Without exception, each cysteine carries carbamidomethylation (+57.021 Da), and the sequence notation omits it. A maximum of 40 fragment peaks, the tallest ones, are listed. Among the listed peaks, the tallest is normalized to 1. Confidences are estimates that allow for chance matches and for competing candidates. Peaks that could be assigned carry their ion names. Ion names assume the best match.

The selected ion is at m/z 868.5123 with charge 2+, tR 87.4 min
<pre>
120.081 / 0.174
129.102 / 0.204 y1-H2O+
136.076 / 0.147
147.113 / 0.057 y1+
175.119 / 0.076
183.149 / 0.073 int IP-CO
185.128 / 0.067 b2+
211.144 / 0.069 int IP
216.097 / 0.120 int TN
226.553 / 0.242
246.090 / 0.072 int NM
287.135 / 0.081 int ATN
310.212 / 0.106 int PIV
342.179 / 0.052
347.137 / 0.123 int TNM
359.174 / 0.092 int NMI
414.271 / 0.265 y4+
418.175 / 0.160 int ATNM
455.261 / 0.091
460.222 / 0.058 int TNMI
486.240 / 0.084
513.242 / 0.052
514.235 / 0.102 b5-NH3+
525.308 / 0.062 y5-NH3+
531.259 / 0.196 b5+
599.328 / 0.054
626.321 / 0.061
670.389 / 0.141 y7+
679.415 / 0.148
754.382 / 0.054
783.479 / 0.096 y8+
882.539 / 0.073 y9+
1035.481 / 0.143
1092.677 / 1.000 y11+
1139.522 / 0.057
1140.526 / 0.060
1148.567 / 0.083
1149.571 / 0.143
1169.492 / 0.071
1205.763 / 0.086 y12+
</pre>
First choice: IATNMIPIVIGAQPGLK - almost certain, 99%
Molecular formula: C79H138N20O21S
Theoretical neutral mass: 1735.0066 Da
Mass error: +2.0 ppm
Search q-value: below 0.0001
Observed mass: 1735.010 Da
Residues whose order the peaks leave open: I1-A2, T3-M5, P7-I8, G11-Q13, P14-L16

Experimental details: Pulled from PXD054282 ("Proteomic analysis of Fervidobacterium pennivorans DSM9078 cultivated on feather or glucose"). Sample source (organism): Fervidobacterium pennivorans DSM 9078. The study asks which enzymes the thermophilic anaerobe Fervidobacterium pennivorans DSM 9078 uses to degrade chicken feather keratin. Cells were grown with feather or glucose as the sole carbon source, and both the cellular proteome and the exoproteome were analysed by label-free shotgun proteomics. The sample: strain: DSM 9078; genome: CP003260. Proteolysis was carried out with trypsin. Instrument: Orbitrap Exploris 480.